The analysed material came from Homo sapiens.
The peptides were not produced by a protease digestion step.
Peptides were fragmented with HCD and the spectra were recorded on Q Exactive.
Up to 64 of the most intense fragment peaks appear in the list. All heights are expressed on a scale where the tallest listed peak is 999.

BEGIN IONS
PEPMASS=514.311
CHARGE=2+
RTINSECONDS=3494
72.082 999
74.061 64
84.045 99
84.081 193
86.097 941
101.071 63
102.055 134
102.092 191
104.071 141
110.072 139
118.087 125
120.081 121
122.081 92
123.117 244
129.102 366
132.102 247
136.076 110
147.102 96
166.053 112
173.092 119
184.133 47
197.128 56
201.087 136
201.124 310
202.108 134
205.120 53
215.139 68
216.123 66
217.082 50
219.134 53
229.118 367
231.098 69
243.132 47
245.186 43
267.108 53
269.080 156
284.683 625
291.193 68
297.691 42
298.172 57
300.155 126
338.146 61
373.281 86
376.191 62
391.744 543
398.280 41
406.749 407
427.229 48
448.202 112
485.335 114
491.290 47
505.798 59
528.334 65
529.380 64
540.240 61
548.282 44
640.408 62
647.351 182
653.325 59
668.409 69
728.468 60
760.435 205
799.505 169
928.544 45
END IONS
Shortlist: {"VEAAQGVKIL": "99%"}
Molecular formula: C46H82N12O14
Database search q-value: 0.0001
Source protein: Eukaryotic translation initiation factor 5B (EIF5B, O60841)
Location: 925-934
Matched peaks: {"imm(V)": 72.082, "imm(E-H2O)": 84.045, "imm(K-NH3)": 84.081, "imm(L/I)": 86.097, "imm(Q)": 101.071, "imm(E)": 102.055, "y1": 132.102, "int(EA-CO)": 173.092, "int(EA)": 201.087, "a2": 201.124, "b2": 229.118, "y2": 245.186, "b3": 300.155, "y3": 373.281, "y8-NH3²⁺": 391.744, "prec-NH3²⁺": 505.798, "y6-NH3": 640.408, "y7": 728.468, "y8": 799.505, "y9": 928.544}